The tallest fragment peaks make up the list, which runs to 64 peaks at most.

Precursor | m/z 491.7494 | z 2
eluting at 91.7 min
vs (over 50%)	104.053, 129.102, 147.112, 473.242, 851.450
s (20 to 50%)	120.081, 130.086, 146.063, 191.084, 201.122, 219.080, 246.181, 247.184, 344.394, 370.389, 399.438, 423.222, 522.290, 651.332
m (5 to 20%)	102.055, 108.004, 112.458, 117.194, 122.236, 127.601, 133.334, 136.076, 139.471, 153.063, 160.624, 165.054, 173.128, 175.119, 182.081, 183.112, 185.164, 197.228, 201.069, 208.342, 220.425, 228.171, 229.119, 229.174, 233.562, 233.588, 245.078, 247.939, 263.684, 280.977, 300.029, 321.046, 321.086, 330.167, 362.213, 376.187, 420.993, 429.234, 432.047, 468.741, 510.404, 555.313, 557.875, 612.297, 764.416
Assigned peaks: M immonium (104.053), y_1 (147.112), y_1-H2O (129.102), y_7 (851.450), a_2 (191.084), y_3 (423.222), y_4 (522.290), y_1-NH3 (130.086), b_2 (219.080), y_5 (651.332), F immonium (120.081), y_6 (764.416), int SLEV (429.234), b_2-H2O (201.069), int EVF (376.187), E immonium (102.055), int SLE (330.167)
Call: MSLEVFEK 99%
PTMs: none
Chemical formula: C44H71N9O14S
Monoisotopic mass: 981.4841 Da
Cleavages seen: 6 of 7
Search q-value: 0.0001
Source protein: Cell division protein ZapB (zapB, P0AF38)
Position in protein: 3-10
Order taken from the database: F6-E7

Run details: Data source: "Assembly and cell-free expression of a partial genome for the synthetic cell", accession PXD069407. The sample: material: cell-free expression reaction (PURE system); time: 16 h at 37 °C; extract: tryptic digest. Cleaved with trypsin. Instrument of acquisition: Q Exactive.